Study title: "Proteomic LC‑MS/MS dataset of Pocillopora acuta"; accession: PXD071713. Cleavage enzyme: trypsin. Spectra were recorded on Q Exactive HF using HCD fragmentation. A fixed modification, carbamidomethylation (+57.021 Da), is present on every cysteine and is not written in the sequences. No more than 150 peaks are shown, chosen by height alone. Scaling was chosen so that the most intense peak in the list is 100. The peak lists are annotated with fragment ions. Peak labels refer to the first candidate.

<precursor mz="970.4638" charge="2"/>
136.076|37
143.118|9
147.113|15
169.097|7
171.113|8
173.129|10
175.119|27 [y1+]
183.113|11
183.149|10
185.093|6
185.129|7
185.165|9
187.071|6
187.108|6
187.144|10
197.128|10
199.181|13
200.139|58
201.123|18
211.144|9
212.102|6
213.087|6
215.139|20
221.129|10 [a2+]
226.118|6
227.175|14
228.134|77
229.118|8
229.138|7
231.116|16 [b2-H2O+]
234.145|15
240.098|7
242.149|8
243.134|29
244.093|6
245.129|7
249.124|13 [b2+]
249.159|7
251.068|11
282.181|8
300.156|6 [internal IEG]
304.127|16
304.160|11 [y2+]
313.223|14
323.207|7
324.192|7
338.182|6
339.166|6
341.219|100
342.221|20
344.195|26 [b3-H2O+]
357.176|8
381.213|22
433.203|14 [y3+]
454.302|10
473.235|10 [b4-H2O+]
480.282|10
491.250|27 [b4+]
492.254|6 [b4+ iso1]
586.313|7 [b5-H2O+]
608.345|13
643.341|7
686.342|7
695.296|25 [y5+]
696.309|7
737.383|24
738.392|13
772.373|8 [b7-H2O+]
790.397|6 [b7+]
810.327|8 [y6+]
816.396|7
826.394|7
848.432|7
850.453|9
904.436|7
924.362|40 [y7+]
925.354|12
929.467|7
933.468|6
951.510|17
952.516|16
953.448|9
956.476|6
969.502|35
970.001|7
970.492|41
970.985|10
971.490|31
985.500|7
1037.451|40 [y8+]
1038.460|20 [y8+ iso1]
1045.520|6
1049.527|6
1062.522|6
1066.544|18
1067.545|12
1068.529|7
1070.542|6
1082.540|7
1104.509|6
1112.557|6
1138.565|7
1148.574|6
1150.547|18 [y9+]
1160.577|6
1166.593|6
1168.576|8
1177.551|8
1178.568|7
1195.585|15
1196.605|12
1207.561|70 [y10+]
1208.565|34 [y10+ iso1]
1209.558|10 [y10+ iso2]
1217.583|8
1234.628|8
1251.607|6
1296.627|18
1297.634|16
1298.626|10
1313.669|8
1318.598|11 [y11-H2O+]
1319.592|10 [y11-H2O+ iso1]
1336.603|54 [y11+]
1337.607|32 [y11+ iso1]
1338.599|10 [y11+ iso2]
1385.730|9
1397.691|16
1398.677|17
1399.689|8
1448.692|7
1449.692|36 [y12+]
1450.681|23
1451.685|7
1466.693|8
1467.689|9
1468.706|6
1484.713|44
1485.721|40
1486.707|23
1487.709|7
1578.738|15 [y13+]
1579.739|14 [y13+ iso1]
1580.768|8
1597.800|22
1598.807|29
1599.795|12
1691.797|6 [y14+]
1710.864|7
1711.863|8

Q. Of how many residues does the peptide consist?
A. Peptide length = 16 residues.

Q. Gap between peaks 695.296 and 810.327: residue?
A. The gap equals 115.031 and corresponds to aspartate (D), which has a residue mass of 115.027.

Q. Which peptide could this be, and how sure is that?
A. FTLEIEGLINDFDEER [99%]
Probable co-eluting peptide: NLLLSTTEDTIEQVFSK, 2+, precursor 969.50. Ions: y1+ 147.113, b2+ 228.134, y2+ 234.145, b3+ 341.219, y3+ 381.213, b4+ 454.302, y4+ 480.282, y5+ 608.345, y6+ 737.383, y8+ 951.510, y9+ 1066.544, y10+ 1195.585, y11+ 1296.627, y13+ 1484.713, y14+ 1597.800